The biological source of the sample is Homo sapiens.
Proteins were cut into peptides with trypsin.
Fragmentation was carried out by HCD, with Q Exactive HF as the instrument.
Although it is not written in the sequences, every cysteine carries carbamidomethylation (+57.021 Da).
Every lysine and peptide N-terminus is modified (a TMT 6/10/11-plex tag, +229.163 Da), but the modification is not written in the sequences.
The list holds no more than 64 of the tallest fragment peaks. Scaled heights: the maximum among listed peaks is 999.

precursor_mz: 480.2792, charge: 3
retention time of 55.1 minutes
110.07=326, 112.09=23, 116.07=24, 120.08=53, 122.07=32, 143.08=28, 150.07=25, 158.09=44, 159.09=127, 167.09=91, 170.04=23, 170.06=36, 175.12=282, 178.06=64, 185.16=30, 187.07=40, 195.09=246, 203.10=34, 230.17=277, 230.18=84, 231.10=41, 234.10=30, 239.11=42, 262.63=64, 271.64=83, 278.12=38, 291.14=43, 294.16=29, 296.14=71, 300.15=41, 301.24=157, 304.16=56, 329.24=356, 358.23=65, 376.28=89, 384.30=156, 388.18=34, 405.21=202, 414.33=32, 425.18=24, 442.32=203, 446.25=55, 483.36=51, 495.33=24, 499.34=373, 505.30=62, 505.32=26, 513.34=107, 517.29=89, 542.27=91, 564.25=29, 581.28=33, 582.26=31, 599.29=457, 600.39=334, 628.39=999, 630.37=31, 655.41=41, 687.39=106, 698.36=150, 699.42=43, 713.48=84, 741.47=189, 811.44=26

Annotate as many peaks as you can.
175.12 (y1+ +R), 304.16 (y2+ +E), 405.21 (y3+ +T), 542.27 (y4+ +H), 271.64 (y4++), 599.29 (y5+ +G), 300.15 (y5++), 698.36 (y6+ +V), 811.44 (y7+ +L), 329.24 (b1+ +V), 442.32 (b2+ +I), 499.34 (b3+ +G), 628.39 (b4+ +E), 741.47 (b5+ +L), 158.09 (y1-NH3+), 388.18 (y3-NH3+), 262.63 (y4-H2O++), 581.28 (y5-H2O+), 582.26 (y5-NH3+), 291.14 (y5-H2O++), 301.24 (a1+), 414.33 (a2+), 600.39 (a4+), 713.48 (a5+), 167.09 (int. GH-CO), 187.07 (int. GE), 195.09 (int. GH), 203.10 (int. TE-CO), 231.10 (int. TE), 239.11 (int. HT), 278.12 (int. GHT-H2O), 294.16 (int. VGH), 296.14 (int. GHT), 425.18 (int. GHTE), 110.07 (immonium H), 112.09 (immonium R-NH3), 230.17 (whole tag)

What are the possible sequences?
1. VIGELVGHTER (confidence 99%)

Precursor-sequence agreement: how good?
Since the calculated m/z is 480.2787, the error works out to +1.0 ppm.

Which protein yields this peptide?
Gem-associated protein 5 (GEMIN5, Q8TEQ6), residues 56 to 66.